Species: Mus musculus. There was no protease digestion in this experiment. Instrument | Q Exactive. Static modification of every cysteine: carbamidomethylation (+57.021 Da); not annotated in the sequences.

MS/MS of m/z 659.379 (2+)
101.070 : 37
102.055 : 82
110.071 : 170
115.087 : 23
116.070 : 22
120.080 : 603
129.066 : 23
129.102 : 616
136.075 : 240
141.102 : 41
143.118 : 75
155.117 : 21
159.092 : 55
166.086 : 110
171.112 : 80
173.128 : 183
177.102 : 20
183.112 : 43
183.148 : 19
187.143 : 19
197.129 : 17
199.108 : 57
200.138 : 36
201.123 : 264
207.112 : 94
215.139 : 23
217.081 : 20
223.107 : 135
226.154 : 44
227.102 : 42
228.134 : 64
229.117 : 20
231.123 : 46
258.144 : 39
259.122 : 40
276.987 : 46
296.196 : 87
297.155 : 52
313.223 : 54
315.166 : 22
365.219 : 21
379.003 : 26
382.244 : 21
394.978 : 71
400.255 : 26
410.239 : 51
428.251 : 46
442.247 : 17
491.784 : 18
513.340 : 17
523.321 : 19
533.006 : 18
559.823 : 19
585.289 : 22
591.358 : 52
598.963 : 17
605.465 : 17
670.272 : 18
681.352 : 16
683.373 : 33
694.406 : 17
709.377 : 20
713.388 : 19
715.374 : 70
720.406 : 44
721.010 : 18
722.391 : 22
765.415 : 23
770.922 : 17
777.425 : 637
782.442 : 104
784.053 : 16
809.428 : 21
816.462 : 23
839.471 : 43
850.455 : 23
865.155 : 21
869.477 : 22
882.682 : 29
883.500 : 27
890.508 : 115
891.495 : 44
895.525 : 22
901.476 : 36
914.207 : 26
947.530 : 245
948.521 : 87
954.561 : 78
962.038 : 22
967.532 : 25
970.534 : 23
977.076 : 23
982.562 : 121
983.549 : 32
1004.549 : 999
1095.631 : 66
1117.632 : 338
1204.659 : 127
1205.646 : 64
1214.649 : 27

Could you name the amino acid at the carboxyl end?
F, that is, phenylalanine.

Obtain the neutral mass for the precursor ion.
M = (m/z − 1.00728) × 2 = 1316.743 Da.

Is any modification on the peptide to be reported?
No, there is none to report.

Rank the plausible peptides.
1) LSLGGLGERVLGF: 99%

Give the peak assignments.
1004.55 y10, 777.43 y7, 120.08 imm F, 1117.63 y11, 201.12 b2, 947.53 y9, 173.13 a2, 223.11 y2, 1204.66 y12, 982.56 b10, 890.51 y8, 166.09 y1, 296.20 b3-H2O, 102.06 imm E, 171.11 internal LG, 143.12 internal LG-CO, 1095.63 b11, 228.13 internal LGG, 591.36 y5, 410.24 b5-H2O, 428.25 b5, 720.41 y6, 183.11 b2-H2O, 258.14 internal SLG, 883.50 b9, 400.26 a5, 315.17 internal SLGG, 709.38 b8-H2O, 523.32 b6-H2O, 491.78 b10^2, 442.25 b9^2